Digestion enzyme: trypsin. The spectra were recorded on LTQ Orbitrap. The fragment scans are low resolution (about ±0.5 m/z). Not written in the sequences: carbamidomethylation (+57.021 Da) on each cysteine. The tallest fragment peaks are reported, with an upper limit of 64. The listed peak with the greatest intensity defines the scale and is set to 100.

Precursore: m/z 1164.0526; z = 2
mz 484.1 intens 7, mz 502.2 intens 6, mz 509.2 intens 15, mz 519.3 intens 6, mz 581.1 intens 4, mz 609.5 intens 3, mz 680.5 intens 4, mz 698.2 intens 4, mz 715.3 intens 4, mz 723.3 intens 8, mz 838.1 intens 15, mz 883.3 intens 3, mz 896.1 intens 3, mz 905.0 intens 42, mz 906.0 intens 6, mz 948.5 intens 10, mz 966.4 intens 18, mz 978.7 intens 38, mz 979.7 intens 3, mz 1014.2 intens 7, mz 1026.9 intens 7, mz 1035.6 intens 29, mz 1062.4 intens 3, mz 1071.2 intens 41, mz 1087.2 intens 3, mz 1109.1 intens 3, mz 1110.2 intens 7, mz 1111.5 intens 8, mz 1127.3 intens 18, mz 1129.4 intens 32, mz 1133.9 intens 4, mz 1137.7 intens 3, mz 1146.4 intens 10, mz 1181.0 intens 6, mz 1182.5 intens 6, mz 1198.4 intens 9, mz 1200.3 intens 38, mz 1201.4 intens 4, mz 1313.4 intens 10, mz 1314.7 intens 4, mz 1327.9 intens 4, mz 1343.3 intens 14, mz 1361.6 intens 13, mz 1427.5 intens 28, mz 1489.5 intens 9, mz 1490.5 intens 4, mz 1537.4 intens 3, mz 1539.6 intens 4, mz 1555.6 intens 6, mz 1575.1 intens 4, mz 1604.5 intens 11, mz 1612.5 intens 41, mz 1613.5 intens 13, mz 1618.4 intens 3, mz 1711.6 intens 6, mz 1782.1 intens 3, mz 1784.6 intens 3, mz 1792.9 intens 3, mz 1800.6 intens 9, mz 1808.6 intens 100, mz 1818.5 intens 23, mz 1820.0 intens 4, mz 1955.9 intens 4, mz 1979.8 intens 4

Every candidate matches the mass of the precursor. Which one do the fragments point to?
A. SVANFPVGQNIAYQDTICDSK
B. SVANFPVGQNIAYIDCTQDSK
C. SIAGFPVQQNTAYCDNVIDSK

SVANFPVGQNIAYQDTICDSK (A).

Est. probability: 99%
Ions assigned: {"502.2": "b_5-NH3", "509.2": "y_4", "519.3": "b_5", "698.2": "b_7-NH3", "715.3": "b_7", "723.3": "y_6", "838.1": "y_7", "883.3": "b_9-NH3", "905.0": "y_16^2", "966.4": "y_8", "978.7": "y_17^2", "1014.2": "b_10", "1035.6": "y_18^2", "1071.2": "y_19^2", "1110.2": "b_11-NH3", "1111.5": "y_20-H2O^2 or y_9-H2O", "1127.3": "b_11", "1129.4": "y_9", "1182.5": "y_10-H2O", "1198.4": "b_12", "1200.3": "y_10", "1201.4": "y_10 M+1", "1313.4": "y_11", "1361.6": "b_13", "1427.5": "y_12", "1489.5": "b_14", "1490.5": "b_14 M+1", "1555.6": "y_13", "1604.5": "b_15", "1612.5": "y_14", "1613.5": "y_14 M+1", "1711.6": "y_15", "1800.6": "b_17-H2O", "1808.6": "y_16", "1818.5": "b_17", "1955.9": "y_17"}